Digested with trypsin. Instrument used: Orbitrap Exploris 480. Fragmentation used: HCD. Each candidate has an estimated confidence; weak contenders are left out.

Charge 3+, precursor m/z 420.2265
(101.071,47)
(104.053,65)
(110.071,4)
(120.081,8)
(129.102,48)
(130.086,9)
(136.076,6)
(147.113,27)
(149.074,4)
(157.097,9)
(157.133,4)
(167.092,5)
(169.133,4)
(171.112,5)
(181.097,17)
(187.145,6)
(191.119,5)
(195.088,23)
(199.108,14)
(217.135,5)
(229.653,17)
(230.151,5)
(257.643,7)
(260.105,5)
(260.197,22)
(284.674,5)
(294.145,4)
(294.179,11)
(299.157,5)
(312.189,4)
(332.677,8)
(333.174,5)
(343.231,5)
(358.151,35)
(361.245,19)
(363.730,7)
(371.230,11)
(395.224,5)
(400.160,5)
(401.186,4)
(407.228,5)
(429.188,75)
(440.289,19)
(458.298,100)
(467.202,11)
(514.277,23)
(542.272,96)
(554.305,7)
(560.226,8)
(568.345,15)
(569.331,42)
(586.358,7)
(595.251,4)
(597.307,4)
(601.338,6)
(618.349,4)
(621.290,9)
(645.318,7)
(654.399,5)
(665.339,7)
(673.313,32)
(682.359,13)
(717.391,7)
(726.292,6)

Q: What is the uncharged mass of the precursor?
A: The value is 1257.658 Da, the product of (m/z − 1.00728) and 3.

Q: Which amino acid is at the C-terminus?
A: Lysine, symbol K.

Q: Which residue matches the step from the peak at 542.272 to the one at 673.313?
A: Subtraction gives 131.041, which matches the residue mass of methionine (M) (131.040).

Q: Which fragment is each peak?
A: 147.113 = y1 +K; 260.197 = y2 +I; 361.245 = y3 +T; 458.298 = y4 +P; 229.653 = y4 2+; 586.358 = y5 +Q; 717.391 = y6 +M; 195.088 = b2 +GH; 358.151 = b3 +Y; 429.188 = b4 +A; 542.272 = b5 +L; 673.313 = b6 +M; 401.186 = b7 2+ +Q; 129.102 = y1-H2O; 130.086 = y1-NH3; 343.231 = y3-H2O; 440.289 = y4-H2O; 568.345 = y5-H2O; 569.331 = y5-NH3; 284.674 = y5-H2O 2+; 407.228 = y7-NH3 2+; 167.092 = a2; 514.277 = a5; 645.318 = a6; 171.112 = internal PT-CO; 181.097 = internal PT-H2O; 199.108 = internal PT; 260.105 = internal MQ; 294.179 = internal PTI-H2O; 312.189 = internal PTI; 101.071 = imm. Q; 104.053 = imm. M; 110.071 = imm. H; 136.076 = imm. Y

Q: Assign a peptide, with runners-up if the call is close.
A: GHYALMQPTIK
Match confidence: very strong, 99%

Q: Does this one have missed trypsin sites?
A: Missed sites: 0.

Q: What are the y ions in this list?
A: y1, y2, y3, y4, y5 and y6.